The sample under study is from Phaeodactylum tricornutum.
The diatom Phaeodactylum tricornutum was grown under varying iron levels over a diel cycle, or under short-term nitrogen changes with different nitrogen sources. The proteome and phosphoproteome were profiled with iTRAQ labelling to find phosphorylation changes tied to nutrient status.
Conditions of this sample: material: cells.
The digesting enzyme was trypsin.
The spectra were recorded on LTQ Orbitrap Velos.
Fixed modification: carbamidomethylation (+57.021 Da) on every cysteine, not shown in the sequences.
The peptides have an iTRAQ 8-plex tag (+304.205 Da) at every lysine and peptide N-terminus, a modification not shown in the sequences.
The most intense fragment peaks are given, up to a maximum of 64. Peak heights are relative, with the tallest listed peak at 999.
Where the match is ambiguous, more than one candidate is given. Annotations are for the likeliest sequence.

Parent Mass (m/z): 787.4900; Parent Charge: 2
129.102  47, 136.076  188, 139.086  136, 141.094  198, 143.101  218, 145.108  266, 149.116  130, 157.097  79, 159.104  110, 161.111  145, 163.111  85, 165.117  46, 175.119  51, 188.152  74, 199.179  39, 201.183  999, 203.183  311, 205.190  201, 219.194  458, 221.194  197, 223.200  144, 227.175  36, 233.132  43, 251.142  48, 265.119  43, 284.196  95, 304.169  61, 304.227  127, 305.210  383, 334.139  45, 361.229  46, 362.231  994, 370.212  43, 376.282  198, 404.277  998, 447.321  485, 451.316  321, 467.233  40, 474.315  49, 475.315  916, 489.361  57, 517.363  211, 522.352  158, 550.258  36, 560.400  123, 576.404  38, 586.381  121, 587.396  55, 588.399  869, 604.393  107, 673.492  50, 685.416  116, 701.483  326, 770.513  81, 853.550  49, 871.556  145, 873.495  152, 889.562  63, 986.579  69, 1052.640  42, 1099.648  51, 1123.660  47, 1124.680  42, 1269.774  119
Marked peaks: [(136.076, "Y immonium"), (199.179, "int. IL-CO"), (227.175, "int. IL"), (265.119, "int. TY"), (305.210, "whole tag"), (362.231, "b1"), (447.321, "a2"), (451.316, "y1"), (475.315, "b2"), (522.352, "y2"), (560.400, "a3"), (588.399, "b3"), (673.492, "a4"), (685.416, "y3"), (701.483, "b4"), (871.556, "b6-H2O"), (873.495, "y5"), (889.562, "b6"), (986.579, "y6"), (1123.660, "b8")]
Shortlist: {"GILISTYAK": 0.99}
Modified residues: only the fixed ones
Precursor mass error: -2.9 ppm
Cleavages seen: 7 of 8
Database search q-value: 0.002
Species: Phaeodactylum tricornutum
Measured neutral mass: 1572.965 Da
Stretches of unproven order: S5-T6